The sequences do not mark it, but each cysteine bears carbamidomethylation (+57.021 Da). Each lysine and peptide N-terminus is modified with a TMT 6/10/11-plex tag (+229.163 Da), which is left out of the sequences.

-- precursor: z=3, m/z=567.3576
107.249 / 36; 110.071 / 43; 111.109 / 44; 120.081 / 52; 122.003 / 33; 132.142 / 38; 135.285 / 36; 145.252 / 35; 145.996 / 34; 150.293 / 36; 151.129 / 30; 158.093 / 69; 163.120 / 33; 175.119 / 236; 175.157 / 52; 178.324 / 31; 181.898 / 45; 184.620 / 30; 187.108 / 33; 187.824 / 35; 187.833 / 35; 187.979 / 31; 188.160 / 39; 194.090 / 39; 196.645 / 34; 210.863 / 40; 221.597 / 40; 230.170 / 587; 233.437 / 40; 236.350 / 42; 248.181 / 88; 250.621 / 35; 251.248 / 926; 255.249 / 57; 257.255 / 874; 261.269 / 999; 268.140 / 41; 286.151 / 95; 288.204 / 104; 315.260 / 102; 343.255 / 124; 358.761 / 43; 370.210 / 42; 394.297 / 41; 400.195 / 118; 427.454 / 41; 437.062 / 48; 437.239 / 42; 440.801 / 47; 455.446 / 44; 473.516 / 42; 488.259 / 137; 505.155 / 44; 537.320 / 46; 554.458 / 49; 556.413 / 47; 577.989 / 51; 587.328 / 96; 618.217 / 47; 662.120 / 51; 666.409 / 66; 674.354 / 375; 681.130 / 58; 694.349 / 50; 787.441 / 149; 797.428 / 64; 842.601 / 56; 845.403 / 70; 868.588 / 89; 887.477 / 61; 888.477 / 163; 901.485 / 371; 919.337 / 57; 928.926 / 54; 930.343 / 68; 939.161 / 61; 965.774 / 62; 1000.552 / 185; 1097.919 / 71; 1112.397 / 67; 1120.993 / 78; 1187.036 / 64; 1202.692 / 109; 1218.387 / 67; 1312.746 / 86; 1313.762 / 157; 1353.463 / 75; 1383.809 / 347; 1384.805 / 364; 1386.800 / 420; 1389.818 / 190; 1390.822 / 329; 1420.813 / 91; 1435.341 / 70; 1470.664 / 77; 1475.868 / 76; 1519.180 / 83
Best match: LKVNISVANQR
Confidence: near certain
PTMs: only the fixed ones | Formula: C69[13C]8H136N20[15N]2O20 | Calculated monoisotopic mass: 1699.0510 Da | Mass error: -0.0 ppm | Bond coverage: 8 of 10 | Protein's organism: Mytilus galloprovincialis | Measured neutral mass: 1699.051 Da
Annotation: 175.119 y1, 488.259 y4, 587.328 y5, 674.354 y6, 787.441 y7, 901.485 y8, 1000.552 y9, 343.255 b1, 158.093 y1-NH3, 286.151 y2-NH3, 400.195 y3-NH3, 315.260 a1, 230.170 intact tag

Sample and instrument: Material from Mytilus galloprovincialis was analysed. Sample details: run type: fraction series; material: gills; mixed conditions: control, solvent control (acetone) and TDCPP 10 µg/L at 7 and 28 days; extract: high pH reversed-phase peptide fraction; fraction: fraction 8. Enzymatic digestion was performed using trypsin. MS used: LTQ Orbitrap Elite.